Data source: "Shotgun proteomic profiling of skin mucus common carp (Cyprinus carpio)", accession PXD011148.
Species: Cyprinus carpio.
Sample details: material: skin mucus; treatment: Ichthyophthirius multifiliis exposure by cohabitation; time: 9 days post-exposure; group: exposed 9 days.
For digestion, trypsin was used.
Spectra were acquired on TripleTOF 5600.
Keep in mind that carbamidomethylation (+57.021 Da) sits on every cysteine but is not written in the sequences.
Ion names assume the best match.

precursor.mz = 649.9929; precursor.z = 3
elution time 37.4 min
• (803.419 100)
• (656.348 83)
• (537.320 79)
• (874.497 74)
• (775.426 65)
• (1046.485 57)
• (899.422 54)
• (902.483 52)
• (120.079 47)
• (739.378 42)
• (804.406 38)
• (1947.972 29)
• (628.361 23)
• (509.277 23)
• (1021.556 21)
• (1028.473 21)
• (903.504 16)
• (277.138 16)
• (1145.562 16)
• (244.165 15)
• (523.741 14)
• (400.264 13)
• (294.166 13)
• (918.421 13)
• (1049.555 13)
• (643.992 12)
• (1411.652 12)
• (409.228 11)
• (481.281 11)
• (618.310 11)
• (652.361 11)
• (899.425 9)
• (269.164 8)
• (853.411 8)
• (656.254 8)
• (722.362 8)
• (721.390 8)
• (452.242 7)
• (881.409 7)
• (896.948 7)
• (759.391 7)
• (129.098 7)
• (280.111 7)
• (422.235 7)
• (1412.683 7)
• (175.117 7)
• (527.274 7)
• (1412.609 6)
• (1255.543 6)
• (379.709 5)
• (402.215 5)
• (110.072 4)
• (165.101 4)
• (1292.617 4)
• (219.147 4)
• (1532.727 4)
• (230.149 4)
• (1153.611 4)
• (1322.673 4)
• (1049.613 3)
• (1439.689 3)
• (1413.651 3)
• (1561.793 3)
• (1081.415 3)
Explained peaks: 110.07 immonium H | 120.08 immonium F | 244.17 y2 | 269.16 y4++ | 294.17 int(HR) | 400.26 y3 | 402.22 b7++ | 509.28 b5 | 523.74 y8++ | 537.32 y4 | 643.99 precursor-H2O+++ | 652.36 y5 | 656.35 b6 | 722.36 y6-NH3 | 739.38 y6 | 775.43 a7 | 803.42 b7 | 874.50 a8 | 881.41 y7-H2O | 899.42 y7 | 902.48 b8 | 1021.56 a9 | 1028.47 y8-H2O | 1046.49 y8 | 1049.56 b9 | 1145.56 y9 | 1292.62 y10 | 1411.65 b12 | 1439.69 y11 | 1947.97 precursor
Possible peptides:
1. RPPSAFFVFCSDHRPK	0.99
Monoisotopic mass: 1946.9574 Da | Matched intensity: 76%